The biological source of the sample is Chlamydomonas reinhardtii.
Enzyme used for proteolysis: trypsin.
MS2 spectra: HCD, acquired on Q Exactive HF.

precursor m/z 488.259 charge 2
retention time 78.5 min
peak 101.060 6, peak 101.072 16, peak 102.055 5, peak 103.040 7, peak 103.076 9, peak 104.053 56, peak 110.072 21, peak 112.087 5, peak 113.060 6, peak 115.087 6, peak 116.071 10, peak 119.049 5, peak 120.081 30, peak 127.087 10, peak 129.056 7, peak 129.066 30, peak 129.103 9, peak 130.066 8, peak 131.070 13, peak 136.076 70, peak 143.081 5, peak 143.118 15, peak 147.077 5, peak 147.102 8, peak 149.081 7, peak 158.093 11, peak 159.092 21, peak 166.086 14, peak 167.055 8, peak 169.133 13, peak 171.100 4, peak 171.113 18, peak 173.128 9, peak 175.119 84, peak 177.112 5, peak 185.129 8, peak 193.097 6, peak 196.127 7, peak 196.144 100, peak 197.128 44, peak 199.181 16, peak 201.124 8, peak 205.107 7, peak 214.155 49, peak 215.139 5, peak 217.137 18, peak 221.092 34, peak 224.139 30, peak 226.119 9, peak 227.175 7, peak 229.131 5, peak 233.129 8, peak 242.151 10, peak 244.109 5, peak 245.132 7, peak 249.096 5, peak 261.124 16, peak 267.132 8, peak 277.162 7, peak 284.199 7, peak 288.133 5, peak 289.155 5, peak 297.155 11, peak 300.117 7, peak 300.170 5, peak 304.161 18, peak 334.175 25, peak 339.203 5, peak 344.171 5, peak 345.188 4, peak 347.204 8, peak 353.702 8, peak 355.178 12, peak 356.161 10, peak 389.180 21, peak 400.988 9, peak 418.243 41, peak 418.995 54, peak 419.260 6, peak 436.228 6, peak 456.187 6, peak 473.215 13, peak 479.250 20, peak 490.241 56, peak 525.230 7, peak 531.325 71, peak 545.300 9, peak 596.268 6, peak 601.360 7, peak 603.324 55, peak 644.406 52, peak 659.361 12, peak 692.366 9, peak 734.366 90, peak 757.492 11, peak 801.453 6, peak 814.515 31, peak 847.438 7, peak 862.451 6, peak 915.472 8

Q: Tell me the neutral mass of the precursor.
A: From (m/z − 1.00728) × 2 we get 974.503 Da.

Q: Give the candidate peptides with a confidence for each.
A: {"QIMLWER": "very high, 99%"}

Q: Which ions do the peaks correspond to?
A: 101.072 a1 | 102.055 imm(E) | 104.053 imm(M) | 112.087 imm(R-17) | 158.093 y1-17 | 159.092 imm(W) | 175.119 y1 | 214.155 a2 | 224.139 b2-18 | 242.151 b2 | 304.161 y2 | 355.178 b3-18 | 356.161 b3-17 | 473.215 y3-17 | 479.250 p-18(2+) | 490.241 y3 | 603.324 y4 | 734.366 y5 | 847.438 y6

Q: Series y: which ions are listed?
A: y1, y2, y3, y4, y5 and y6.

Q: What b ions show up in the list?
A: b2.

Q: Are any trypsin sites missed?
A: Count: 0.

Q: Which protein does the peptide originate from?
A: Flagellar-associated protein 172 (FAP172, A0A0A1GYE8), residues 651 to 657; it is shared, with other genes numbering 1.